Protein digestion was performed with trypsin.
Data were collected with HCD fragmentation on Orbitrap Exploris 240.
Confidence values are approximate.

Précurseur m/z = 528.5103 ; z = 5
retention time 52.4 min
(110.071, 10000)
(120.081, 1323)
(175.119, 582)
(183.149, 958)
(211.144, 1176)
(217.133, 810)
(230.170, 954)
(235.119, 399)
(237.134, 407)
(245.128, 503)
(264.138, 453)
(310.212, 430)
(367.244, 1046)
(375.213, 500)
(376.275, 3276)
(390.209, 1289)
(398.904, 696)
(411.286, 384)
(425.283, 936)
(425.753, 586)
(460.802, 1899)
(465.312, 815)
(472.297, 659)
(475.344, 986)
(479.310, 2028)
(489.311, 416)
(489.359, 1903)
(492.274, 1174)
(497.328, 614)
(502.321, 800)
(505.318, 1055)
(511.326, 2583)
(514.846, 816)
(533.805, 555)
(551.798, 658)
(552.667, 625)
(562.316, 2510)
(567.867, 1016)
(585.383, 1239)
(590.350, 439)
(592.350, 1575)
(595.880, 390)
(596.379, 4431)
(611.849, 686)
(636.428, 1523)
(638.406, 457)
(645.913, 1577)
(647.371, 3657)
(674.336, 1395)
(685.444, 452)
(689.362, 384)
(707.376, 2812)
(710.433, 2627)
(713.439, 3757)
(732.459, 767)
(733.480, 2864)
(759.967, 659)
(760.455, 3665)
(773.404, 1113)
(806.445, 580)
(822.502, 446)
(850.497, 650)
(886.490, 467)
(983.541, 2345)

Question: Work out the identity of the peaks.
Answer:
y1 +R: 175.119
y3 +TN: 390.209
y4(2+) +H: 264.138
y5 +F: 674.336
y6 +V: 773.404
y7 +L: 886.490
y8 +P: 983.541
y8(2+): 492.274
b3(2+) +(tmt)-K(tmt)YV: 425.283
b4(2+) +A: 460.802
b5(2+) +T: 511.326
b6(2+) +L: 567.867
b7(2+) +G: 596.379
b8(2+) +V: 645.913
b9(2+) +E: 710.433
b10(2+) +V: 759.967
b11(3+) +H: 552.667
y9-18(2+): 551.798
b5-18(2+): 502.321
internal PL-28: 183.149
internal PL: 211.144
internal HP: 235.119
internal VH: 237.134
internal PLV: 310.212
H immonium: 110.071
F immonium: 120.081
intact tag: 230.170

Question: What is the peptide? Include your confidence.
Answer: (tmt)-K(tmt)YVATLGVEVHPLVFHTNR
Probability: 0.99
Also possible: none in contention
Probably co-isolated: (tmt)-ELLQHPFLK(tmt), 3+, precursor 528.33. Ions: y1 376.275, b2 472.297, y2 489.359, b3 585.383, y3 636.428, b4 713.439, y4 733.480, b5 850.497